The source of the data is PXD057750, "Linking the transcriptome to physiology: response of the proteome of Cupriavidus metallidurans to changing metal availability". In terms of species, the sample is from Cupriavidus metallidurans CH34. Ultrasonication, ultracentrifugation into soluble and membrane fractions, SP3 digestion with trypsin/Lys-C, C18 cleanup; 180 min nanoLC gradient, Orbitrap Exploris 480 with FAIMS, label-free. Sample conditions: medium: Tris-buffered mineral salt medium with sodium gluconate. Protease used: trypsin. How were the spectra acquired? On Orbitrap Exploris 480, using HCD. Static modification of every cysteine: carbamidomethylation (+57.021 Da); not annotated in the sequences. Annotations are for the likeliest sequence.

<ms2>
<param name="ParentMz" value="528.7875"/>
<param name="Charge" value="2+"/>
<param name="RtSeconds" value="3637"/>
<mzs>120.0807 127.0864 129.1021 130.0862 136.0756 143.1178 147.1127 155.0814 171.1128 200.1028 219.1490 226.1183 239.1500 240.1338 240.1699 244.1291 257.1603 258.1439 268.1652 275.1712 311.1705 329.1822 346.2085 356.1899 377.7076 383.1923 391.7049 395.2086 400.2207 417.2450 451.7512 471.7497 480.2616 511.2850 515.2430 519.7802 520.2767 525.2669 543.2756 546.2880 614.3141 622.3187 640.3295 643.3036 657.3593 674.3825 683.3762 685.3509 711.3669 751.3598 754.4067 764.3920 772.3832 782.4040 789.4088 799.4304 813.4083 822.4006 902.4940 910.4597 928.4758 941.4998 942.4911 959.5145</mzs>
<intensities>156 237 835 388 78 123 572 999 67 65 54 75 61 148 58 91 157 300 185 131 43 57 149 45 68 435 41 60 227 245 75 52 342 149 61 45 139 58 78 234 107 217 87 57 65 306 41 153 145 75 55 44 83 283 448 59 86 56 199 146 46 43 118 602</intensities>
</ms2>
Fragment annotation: 147.1127 y1 +K, 275.1712 y2 +Q, 346.2085 y3 +A, 417.2450 y4 +A, 546.2880 y5 +E, 674.3825 y6 +K, 789.4088 y7 +D, 395.2086 y7(2+), 902.4940 y8 +L, 451.7512 y8(2+), 959.5145 y9 +G, 480.2616 y9(2+), 155.0814 b2 +PG, 268.1652 b3 +L, 383.1923 b4 +D, 511.2850 b5 +K, 640.3295 b6 +E, 711.3669 b7 +A, 356.1899 b7(2+), 782.4040 b8 +A, 391.7049 b8(2+), 910.4597 b9 +Q, 129.1021 y1-H2O, 130.0862 y1-NH3, 257.1603 y2-H2O, 258.1439 y2-NH3, 329.1822 y3-NH3, 400.2207 y4-NH3, 657.3593 y6-NH3, 772.3832 y7-NH3, 941.4998 y9-H2O, 942.4911 y9-NH3, 471.7497 y9-NH3(2+), 622.3187 b6-H2O, 764.3920 b8-H2O, 127.0864 a2, 240.1699 a3, 683.3762 a7, 754.4067 a8, 519.7802 parent-H2O(2+), 520.2767 parent-NH3(2+), 143.1178 int GL-CO, 171.1128 int GL, 200.1028 int AQ, 244.1291 int DK
Proposed sequence: PGLDKEAAQK - 99%
Mods: none
Chemical formula: C45H77N13O16
Calculated monoisotopic mass: 1055.5611 Da
Precursor mass error: -0.6 ppm
Bonds covered: 9 of 9
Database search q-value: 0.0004
Protein: Organic hydroperoxide resistance protein OhrB, 0smC family (ohrB, Q1LH86)
Organism: Cupriavidus metallidurans
Cleavage: one end was not made by the enzyme
Stretches of unproven order: none